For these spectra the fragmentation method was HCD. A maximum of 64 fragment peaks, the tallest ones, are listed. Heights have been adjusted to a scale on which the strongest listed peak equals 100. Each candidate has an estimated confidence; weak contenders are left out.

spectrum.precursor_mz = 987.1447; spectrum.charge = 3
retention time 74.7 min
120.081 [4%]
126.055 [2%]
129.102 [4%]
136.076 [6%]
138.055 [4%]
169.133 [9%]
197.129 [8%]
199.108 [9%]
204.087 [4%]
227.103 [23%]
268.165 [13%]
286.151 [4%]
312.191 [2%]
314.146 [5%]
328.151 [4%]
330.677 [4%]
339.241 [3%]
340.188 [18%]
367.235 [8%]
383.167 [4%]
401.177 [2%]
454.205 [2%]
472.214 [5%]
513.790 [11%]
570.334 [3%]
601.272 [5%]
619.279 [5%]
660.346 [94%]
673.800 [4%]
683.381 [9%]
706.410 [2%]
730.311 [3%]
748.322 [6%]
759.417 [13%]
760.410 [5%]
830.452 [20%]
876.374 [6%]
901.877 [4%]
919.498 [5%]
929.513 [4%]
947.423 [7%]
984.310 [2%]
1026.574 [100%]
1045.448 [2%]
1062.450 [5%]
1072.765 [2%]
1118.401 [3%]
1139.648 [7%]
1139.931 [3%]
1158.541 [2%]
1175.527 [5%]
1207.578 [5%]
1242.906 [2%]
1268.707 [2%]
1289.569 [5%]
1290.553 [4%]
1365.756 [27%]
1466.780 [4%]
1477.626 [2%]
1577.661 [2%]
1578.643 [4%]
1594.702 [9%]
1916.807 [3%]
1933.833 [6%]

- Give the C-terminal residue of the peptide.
  Arginine [R].

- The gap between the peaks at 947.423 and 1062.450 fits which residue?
  The gap comes to 115.027. The residue that fits is aspartate (D), residue mass 115.027.

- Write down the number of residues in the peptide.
  It has 30 residues.

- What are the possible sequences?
  GGAGASAFEQADLNGM(+15.99)TPELPVAVPSGPFR (confidence 0.99)

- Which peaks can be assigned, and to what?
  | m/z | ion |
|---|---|
| 120.081 | F immonium |
| 169.133 | PV-CO internal |
| 197.129 | PV internal |
| 199.108 | TP internal |
| 227.103 | PE internal |
| 268.165 | PVA internal |
| 286.151 | a5 |
| 314.146 | b5 |
| 328.151 | TPE internal |
| 330.677 | y6^2+ |
| 340.188 | PEL internal |
| 367.235 | PVAV internal |
| 383.167 | b6-H2O |
| 401.177 | b6 |
| 454.205 | b7-H2O |
| 472.214 | b7 |
| 513.790 | y10^2+ |
| 570.334 | y11^2+ |
| 601.272 | b8-H2O |
| 619.279 | b8 |
| 660.346 | y6 |
| 683.381 | y13^2+ |
| 730.311 | b9-H2O |
| 748.322 | b9 |
| 759.417 | y7 |
| 830.452 | y8 |
| 876.374 | b10 |
| 929.513 | y9 |
| 947.423 | b11 |
| 1026.574 | y10 |
| 1062.450 | b12 |
| 1139.648 | y11 |
| 1175.527 | b13 |
| 1268.707 | y12 |
| 1289.569 | b14 |
| 1365.756 | y13 |
| 1466.780 | y14 |
| 1577.661 | b17-NH3 |
| 1594.702 | b17 |
| 1916.807 | b20-NH3 |
| 1933.833 | b20 |